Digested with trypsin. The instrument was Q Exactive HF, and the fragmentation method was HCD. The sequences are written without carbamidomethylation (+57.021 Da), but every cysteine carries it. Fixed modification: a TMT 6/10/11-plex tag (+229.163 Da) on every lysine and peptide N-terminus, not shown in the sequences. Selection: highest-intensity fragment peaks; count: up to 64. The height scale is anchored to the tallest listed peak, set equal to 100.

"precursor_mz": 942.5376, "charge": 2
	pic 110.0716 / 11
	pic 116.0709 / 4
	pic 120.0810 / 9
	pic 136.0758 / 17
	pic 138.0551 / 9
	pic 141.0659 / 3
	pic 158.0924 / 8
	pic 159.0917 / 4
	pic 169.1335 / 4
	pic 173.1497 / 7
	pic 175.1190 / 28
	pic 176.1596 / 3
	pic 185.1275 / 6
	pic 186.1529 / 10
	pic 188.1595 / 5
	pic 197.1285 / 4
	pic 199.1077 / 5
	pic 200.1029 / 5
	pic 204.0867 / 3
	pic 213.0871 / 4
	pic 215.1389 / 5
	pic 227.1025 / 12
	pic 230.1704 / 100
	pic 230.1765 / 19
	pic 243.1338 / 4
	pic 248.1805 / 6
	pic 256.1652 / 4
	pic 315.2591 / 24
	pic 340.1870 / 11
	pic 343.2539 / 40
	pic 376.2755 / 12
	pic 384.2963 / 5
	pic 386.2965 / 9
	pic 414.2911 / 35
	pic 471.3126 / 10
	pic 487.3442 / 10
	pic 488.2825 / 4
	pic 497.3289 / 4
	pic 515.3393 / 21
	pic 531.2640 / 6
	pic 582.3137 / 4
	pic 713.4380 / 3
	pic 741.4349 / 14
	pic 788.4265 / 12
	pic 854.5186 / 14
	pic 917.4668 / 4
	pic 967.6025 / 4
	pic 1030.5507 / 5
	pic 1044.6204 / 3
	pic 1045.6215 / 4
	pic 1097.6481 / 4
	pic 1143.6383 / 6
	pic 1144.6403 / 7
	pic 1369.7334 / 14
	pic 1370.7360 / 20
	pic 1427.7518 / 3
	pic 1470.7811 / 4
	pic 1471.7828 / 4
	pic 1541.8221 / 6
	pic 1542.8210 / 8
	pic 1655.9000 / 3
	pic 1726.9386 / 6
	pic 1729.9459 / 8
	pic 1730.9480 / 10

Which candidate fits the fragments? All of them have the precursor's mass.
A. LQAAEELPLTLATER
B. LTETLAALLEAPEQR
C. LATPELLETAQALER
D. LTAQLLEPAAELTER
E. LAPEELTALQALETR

LATPELLETAQALER, option C.

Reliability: 0.99
Annotation: 230.1704 = whole tag | 343.2539 = b1 | 414.2911 = b2 | 175.1190 = y1 | 315.2591 = a1 | 515.3393 = b3 | 1370.7360 = y12 13C | 1369.7334 = y12 | 854.5186 = b6 | 741.4349 = b5 | 227.1025 = internal PE | 788.4265 = y7 | 340.1870 = internal PEL | 487.3442 = a3 | 386.2965 = a2 | 1542.8210 = y14 13C | 158.0924 = y1-NH3 | 1144.6403 = y10 13C | 1541.8221 = y14 | 1143.6383 = y10 | 185.1275 = internal AL | 215.1389 = internal EL-CO | 1030.5507 = y9 | 199.1077 = internal TP | 200.1029 = internal AQ | 243.1338 = internal EL | 1471.7828 = y13 13C | 488.2825 = y4 | 967.6025 = b7 | 917.4668 = y8 | 582.3137 = internal PELLE | 497.3289 = b3-H2O | 1470.7811 = y13 | 713.4380 = a5